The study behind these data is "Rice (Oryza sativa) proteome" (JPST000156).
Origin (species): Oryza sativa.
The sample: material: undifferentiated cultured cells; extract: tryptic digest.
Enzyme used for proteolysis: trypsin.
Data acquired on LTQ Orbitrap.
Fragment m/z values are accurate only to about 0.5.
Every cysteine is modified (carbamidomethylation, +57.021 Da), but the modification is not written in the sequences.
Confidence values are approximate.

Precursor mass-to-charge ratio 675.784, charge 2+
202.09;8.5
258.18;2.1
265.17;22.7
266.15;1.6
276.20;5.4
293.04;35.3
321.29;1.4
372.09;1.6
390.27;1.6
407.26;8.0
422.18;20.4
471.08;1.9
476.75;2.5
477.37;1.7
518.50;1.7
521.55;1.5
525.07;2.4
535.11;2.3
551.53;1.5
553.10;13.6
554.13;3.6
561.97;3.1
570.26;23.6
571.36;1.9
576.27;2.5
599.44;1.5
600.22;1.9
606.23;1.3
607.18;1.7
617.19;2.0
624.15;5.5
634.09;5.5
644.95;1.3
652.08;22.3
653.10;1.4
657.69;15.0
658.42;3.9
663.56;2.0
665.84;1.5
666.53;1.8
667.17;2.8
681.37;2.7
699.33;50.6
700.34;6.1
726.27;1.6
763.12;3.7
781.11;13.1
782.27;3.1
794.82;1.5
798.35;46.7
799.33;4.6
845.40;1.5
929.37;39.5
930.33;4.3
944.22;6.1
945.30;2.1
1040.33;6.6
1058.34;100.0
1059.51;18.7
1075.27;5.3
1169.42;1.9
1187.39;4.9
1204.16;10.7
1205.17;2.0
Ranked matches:
1. YEEMVEYMEK	99%
Elemental formula: C59H87N11O21S2 | Calculated mass: 1349.5519 Da | Share of listed intensity explained: 87% | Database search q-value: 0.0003 | Protein match: 14-3-3-like protein GF14-C (GF14C, Q6ZKC0) | Species: Oryza sativa | Neutral mass: 1349.553 Da
Assignments: 258.18 is y2-H2O; 265.17 is a2; 276.20 is y2; 293.04 is b2; 407.26 is y3; 422.18 is b3; 525.07 is a4; 535.11 is b4-H2O; 553.10 is b4; 554.13 is b4 M+1; 570.26 is y4; 571.36 is y4 M+1; 624.15 is a5; 634.09 is b5-H2O; 652.08 is b5; 653.10 is b5 M+1; 681.37 is y5-H2O; 699.33 is y5; 700.34 is y5 M+1; 763.12 is b6-H2O; 781.11 is b6; 782.27 is b6 M+1; 798.35 is y6; 799.33 is y6 M+1; 929.37 is y7; 930.33 is y7 M+1; 944.22 is b7; 945.30 is b7 M+1; 1040.33 is y8-H2O; 1058.34 is y8; 1059.51 is y8 M+1; 1075.27 is b8; 1187.39 is y9; 1204.16 is b9; 1205.17 is b9 M+1